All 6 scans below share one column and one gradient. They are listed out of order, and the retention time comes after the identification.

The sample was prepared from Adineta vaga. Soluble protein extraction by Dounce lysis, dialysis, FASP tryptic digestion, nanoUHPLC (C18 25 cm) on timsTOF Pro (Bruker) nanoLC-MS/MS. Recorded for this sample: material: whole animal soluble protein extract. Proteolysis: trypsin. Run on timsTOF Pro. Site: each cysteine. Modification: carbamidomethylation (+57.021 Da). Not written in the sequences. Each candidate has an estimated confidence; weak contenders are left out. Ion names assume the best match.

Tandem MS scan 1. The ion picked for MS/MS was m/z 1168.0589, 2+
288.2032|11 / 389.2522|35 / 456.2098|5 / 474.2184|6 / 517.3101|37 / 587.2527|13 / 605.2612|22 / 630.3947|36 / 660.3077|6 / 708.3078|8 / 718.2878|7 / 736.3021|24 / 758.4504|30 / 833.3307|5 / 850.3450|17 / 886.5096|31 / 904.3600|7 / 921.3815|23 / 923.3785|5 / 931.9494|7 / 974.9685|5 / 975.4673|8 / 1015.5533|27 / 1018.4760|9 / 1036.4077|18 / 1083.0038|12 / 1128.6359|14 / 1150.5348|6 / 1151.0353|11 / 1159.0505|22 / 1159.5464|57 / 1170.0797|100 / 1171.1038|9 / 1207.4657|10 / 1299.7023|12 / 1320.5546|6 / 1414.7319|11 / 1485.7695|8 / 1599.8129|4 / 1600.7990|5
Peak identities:
| m/z | ion |
|---|---|
| 288.2032 | y2 |
| 389.2522 | y3 |
| 456.2098 | b5-H2O |
| 474.2184 | b5 |
| 517.3101 | y4 |
| 587.2527 | b6-H2O |
| 605.2612 | b6 |
| 630.3947 | y5 |
| 708.3078 | a7 |
| 718.2878 | b7-H2O |
| 736.3021 | b7 |
| 758.4504 | y6 |
| 850.3450 | b8 |
| 886.5096 | y7 |
| 904.3600 | b9-NH3 |
| 921.3815 | b9 |
| 974.9685 | y17²⁺ |
| 975.4673 | y17²⁺ 13C |
| 1015.5533 | y8 |
| 1018.4760 | y18²⁺ |
| 1036.4077 | b10 |
| 1083.0038 | y19²⁺ |
| 1128.6359 | y9 |
| 1159.0505 | prec-H2O²⁺ |
| 1159.5464 | prec-NH3²⁺ |
| 1207.4657 | b12 |
| 1299.7023 | y11 |
| 1320.5546 | b13 |
| 1414.7319 | y12 |
| 1485.7695 | y13 |
| 1599.8129 | y14 |
Peptide call: GIESSMMNADGNLEQQLQTIR (prob. 0.99)
Recorded at 74.5 min

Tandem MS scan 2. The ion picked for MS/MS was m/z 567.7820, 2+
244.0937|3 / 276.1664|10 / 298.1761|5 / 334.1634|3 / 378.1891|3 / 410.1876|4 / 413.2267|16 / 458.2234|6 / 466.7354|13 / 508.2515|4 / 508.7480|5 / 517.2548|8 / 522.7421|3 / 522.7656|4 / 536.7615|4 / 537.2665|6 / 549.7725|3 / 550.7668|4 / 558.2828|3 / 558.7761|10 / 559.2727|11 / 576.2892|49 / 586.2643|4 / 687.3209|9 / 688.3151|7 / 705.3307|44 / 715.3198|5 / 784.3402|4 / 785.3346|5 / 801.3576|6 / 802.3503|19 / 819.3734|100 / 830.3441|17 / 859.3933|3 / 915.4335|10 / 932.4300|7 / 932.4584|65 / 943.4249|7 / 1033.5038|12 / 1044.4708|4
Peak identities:
| m/z | ion |
|---|---|
| 244.0937 | int. NE |
| 276.1664 | y2 |
| 298.1761 | b3-H2O |
| 410.1876 | y6²⁺ |
| 413.2267 | y3 |
| 458.2234 | y7-NH3²⁺ |
| 466.7354 | y7²⁺ |
| 508.2515 | y8-H2O²⁺ |
| 508.7480 | y8-NH3²⁺ |
| 517.2548 | y8²⁺ |
| 558.2828 | y4-H2O |
| 558.7761 | prec-H2O²⁺ |
| 559.2727 | b5 |
| 576.2892 | y4 |
| 687.3209 | y5-H2O |
| 705.3307 | y5 |
| 801.3576 | y6-H2O |
| 802.3503 | y6-NH3 |
| 819.3734 | y6 |
| 859.3933 | b7 |
| 915.4335 | y7-NH3 |
| 932.4584 | y7 |
| 1033.5038 | y8 |
Peptide call: TTLNEYHTR (prob. 0.99)
Recorded at 7.7 min

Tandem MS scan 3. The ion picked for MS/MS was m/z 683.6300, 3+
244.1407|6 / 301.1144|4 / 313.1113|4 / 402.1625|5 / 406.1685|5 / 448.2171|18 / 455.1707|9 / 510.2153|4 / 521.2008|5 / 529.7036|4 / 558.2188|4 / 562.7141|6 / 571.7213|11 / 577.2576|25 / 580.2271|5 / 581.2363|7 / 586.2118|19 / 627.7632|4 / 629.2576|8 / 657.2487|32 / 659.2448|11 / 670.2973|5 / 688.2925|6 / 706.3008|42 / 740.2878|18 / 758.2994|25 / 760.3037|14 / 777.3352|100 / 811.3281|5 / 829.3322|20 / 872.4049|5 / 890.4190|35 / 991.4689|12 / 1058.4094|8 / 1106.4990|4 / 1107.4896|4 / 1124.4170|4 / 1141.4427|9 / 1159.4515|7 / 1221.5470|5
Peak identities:
| m/z | ion |
|---|---|
| 244.1407 | y2-H2O |
| 301.1144 | int. AND |
| 402.1625 | int. TAND |
| 406.1685 | b8-H2O²⁺ |
| 448.2171 | y4 |
| 455.1707 | b4 |
| 529.7036 | b10²⁺ |
| 558.2188 | a5 |
| 571.7213 | b11-NH3²⁺ |
| 577.2576 | y5 |
| 580.2271 | b11²⁺ |
| 586.2118 | b5 |
| 627.7632 | b12-H2O²⁺ |
| 629.2576 | a6 |
| 657.2487 | b6 |
| 688.2925 | y6-H2O |
| 706.3008 | y6 |
| 740.2878 | b7-H2O |
| 758.2994 | b7 |
| 760.3037 | y7-NH3 |
| 777.3352 | y7 |
| 811.3281 | b8-H2O |
| 829.3322 | b8 |
| 872.4049 | y8-H2O |
| 890.4190 | y8 |
| 991.4689 | y9 |
| 1058.4094 | b10 |
| 1106.4990 | y10 |
| 1141.4427 | b11-H2O |
| 1159.4515 | b11 |
Peptide call: HAMDMATANDTIAEEGESR (prob. 0.99)
Recorded at 36.5 min

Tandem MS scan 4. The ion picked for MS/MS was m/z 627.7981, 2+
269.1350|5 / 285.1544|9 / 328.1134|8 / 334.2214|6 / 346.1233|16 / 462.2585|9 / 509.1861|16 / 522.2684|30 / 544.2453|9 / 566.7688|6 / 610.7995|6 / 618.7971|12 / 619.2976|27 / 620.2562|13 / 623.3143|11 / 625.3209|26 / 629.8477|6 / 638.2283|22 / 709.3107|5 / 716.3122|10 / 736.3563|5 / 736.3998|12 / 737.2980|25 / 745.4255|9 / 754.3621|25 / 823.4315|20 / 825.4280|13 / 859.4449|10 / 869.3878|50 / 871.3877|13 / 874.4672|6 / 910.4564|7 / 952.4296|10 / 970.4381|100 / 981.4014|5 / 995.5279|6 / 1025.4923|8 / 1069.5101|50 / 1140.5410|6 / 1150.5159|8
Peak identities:
| m/z | ion |
|---|---|
| 285.1544 | b3 |
| 328.1134 | int. TDE-H2O |
| 346.1233 | int. TDE |
| 462.2585 | y4 |
| 509.1861 | int. TDEY |
| 618.7971 | prec-H2O²⁺ |
| 625.3209 | y5 |
| 736.3563 | y6-H2O |
| 754.3621 | y6 |
| 869.3878 | y7 |
| 952.4296 | y8-H2O |
| 970.4381 | y8 |
| 1069.5101 | y9 |
| 1140.5410 | y10 |
Peptide call: NAVTDEYEVSK (prob. 0.99)
Recorded at 26.3 min

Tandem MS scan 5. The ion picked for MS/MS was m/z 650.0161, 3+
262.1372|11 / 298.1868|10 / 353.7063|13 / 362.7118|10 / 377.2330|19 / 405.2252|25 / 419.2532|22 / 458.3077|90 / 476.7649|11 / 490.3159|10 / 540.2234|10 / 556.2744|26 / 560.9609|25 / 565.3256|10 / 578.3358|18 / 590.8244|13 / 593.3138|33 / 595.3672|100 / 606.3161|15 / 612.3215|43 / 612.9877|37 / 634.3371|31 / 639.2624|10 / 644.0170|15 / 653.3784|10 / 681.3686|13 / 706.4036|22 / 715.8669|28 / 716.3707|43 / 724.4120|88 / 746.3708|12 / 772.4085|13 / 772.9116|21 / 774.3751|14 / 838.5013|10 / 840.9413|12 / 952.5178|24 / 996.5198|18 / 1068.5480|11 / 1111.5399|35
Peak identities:
| m/z | ion |
|---|---|
| 298.1868 | y5²⁺ |
| 353.7063 | y6-H2O²⁺ |
| 362.7118 | y6²⁺ |
| 405.2252 | b4 |
| 419.2532 | y7²⁺ |
| 458.3077 | y4 |
| 476.7649 | y8²⁺ |
| 556.2744 | b10²⁺ |
| 560.9609 | y14³⁺ |
| 578.3358 | y5-NH3 |
| 590.8244 | y10²⁺ |
| 593.3138 | y15³⁺ |
| 595.3672 | y5 |
| 612.3215 | y16³⁺ |
| 634.3371 | y11²⁺ |
| 644.0170 | prec-H2O³⁺ |
| 653.3784 | a6 |
| 681.3686 | b6 |
| 706.4036 | y6-H2O |
| 715.8669 | y12²⁺ |
| 716.3707 | y12²⁺ 13C |
| 724.4120 | y6 |
| 772.4085 | y13²⁺ |
| 772.9116 | y13²⁺ 13C |
| 774.3751 | b14²⁺ |
| 840.9413 | y14²⁺ |
| 952.5178 | y8 |
| 996.5198 | b9 |
| 1111.5399 | b10 |
Peptide call: IGPHIYSLDDIEHGILR (prob. 0.99)
Recorded at 73.3 min

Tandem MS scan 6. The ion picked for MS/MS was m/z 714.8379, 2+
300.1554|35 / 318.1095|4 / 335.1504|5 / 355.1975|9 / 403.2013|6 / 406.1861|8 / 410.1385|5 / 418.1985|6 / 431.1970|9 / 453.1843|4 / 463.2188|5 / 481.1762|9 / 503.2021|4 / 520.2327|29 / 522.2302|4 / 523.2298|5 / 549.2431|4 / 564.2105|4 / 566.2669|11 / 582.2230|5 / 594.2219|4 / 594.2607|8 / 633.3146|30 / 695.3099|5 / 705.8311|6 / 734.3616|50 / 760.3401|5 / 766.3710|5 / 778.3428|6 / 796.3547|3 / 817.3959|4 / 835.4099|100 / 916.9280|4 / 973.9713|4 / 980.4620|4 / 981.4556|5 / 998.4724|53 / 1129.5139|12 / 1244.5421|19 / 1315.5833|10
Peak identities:
| m/z | ion |
|---|---|
| 300.1554 | b3 |
| 318.1095 | int. ADM |
| 335.1504 | y2 |
| 403.2013 | a4 |
| 406.1861 | y3 |
| 410.1385 | int. DMY |
| 431.1970 | b4 |
| 481.1762 | int. ADMY |
| 503.2021 | y4-NH3 |
| 520.2327 | y4 |
| 566.2669 | a5 |
| 594.2607 | b5 |
| 633.3146 | y5 |
| 695.3099 | b6 |
| 705.8311 | prec-H2O²⁺ |
| 734.3616 | y6 |
| 778.3428 | b7-H2O |
| 796.3547 | b7 |
| 817.3959 | y7-H2O |
| 835.4099 | y7 |
| 980.4620 | y8-H2O |
| 981.4556 | y8-NH3 |
| 998.4724 | y8 |
| 1129.5139 | y9 |
| 1244.5421 | y10 |
| 1315.5833 | y11 |
Peptide call: IADMYTTLNACR (prob. 0.99)
Recorded at 45.2 min